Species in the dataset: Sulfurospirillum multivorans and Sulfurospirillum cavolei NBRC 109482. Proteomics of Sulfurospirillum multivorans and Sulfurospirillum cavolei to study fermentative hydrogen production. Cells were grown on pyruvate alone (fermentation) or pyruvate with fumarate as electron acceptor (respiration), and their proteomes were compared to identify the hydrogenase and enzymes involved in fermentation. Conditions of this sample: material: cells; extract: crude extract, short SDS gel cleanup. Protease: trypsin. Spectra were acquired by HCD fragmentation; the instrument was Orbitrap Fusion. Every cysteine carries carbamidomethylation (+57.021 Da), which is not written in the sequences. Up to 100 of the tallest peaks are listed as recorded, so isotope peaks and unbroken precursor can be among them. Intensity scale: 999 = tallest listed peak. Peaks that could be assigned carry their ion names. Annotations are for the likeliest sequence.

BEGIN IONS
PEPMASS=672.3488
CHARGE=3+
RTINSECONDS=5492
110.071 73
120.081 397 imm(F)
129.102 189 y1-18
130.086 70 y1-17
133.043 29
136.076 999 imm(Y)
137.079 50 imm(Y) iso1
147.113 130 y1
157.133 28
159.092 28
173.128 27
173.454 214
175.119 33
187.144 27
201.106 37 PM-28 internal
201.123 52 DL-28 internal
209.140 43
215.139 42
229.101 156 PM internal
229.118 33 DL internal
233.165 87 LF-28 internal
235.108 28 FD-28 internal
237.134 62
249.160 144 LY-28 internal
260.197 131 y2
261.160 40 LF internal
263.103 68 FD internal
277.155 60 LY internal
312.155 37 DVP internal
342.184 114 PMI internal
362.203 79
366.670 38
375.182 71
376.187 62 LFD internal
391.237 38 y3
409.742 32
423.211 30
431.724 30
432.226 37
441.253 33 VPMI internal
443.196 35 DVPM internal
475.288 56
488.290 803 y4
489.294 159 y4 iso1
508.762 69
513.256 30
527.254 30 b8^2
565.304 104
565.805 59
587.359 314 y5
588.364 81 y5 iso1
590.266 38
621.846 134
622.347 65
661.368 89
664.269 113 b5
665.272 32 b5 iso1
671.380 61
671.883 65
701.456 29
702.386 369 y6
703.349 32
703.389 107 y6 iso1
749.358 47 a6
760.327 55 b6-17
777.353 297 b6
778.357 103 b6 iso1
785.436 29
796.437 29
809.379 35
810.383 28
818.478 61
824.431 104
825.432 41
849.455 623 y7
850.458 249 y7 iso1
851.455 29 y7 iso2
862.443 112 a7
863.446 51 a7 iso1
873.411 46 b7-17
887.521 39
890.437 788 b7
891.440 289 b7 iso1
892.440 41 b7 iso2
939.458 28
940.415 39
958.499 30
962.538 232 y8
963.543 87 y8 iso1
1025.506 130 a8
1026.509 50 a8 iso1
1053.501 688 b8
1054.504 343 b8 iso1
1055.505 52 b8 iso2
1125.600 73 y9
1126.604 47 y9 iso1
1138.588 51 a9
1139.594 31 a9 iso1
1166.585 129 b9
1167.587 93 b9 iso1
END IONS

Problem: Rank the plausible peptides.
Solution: NDYRDLLYLFDVPMIK
How sure: near certain

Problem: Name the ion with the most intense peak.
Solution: Identity of m/z 136.076: imm(Y) - the immonium ion of tyrosine.

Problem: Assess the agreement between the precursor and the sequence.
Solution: theoretical_mz=672.3484; error=+0.6 ppm.

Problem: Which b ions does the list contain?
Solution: b5, b6, b7, b8 and b9.